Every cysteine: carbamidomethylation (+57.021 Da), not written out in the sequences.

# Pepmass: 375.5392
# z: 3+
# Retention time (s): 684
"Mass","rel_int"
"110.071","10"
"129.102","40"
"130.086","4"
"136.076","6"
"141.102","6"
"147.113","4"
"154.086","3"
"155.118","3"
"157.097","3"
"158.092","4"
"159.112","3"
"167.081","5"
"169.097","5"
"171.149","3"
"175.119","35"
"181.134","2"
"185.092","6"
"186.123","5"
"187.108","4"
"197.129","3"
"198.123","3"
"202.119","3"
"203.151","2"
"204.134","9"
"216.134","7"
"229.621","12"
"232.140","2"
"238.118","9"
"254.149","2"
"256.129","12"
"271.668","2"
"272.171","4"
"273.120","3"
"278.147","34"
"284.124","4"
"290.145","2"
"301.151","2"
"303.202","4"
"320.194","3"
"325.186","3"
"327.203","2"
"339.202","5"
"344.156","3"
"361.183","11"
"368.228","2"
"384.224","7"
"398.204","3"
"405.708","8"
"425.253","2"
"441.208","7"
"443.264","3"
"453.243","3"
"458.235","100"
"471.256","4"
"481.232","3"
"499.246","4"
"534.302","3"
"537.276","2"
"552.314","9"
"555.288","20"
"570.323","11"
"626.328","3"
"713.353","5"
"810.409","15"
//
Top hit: VSKPSAPPADR [0.99]
Modifications: none
Elemental formula: C48H81N15O16
Calculated mass: 1123.5986 Da
Precursor error: -2.5 ppm
Bond coverage: 9 of 10
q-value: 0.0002
Peak assignments: [(175.119, "y1"), (290.145, "y2"), (361.183, "y3"), (458.235, "y4"), (229.621, "y4 2+"), (555.288, "y5"), (278.147, "y5 2+"), (626.328, "y6"), (713.353, "y7"), (810.409, "y8"), (405.708, "y8 2+"), (187.108, "b2"), (570.323, "b6"), (158.092, "y1-NH3"), (273.120, "y2-NH3"), (344.156, "y3-NH3"), (441.208, "y4-NH3"), (537.276, "y5-H2O"), (169.097, "b2-H2O"), (552.314, "b6-H2O"), (325.186, "b7-H2O 2+"), (159.112, "a2"), (157.097, "PS-CO internal"), (167.081, "PS-H2O internal"), (185.092, "PS internal"), (198.123, "SK-H2O internal"), (216.134, "SK internal"), (238.118, "PSA-H2O internal"), (256.129, "PSA internal"), (284.124, "PAD internal"), (384.224, "KPSA internal")]

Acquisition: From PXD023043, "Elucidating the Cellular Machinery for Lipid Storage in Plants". The sample was sourced from Nicotiana benthamiana. Sample conditions: material: leaf GFP affinity capture eluate; extract: GFP-Trap pull-down, in-gel trypsin digest. Protein cleavage by trypsin. Data were collected on Q Exactive.